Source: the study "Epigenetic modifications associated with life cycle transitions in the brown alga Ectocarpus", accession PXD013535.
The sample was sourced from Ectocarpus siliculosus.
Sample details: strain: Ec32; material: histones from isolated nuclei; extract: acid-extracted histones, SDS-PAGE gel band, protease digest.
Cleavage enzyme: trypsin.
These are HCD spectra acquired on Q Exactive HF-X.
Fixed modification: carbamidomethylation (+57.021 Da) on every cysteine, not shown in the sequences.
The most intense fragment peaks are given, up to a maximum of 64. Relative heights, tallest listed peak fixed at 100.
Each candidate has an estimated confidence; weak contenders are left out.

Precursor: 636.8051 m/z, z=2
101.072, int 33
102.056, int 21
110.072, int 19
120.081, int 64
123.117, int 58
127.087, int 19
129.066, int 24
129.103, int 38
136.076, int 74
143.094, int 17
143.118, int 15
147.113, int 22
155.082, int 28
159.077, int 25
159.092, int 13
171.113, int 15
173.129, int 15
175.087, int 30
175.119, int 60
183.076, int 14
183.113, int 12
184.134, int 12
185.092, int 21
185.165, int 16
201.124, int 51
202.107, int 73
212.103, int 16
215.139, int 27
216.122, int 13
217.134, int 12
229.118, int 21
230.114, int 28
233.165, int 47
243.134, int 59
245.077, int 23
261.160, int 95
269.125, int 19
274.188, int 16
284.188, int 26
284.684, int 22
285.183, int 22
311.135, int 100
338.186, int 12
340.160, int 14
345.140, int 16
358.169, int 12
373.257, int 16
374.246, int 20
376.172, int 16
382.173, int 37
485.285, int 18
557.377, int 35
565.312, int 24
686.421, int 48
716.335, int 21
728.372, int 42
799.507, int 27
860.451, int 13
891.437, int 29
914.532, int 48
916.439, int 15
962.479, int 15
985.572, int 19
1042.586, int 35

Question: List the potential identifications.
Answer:
- (-17.03)-QAQAYYNIYR (0.99)

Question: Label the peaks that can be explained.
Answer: 175.119 y1 | 338.186 y2 | 565.312 y4 | 728.372 y5 | 891.437 y6 | 962.479 y7 | 183.076 b2 | 311.135 b3 | 382.173 b4 | 155.082 a2 | 101.072 Imm-Q | 136.076 Imm-Y
Further peaks fit a co-eluting peptide: GATGADLEALVVR (2+), giving 129.066 b2 | 230.114 b3 | 274.188 y2 | 373.257 y3 | 557.377 y5 | 686.421 y6 | 799.507 y7 | 914.532 y8 | 985.572 y9 | 1042.586 y10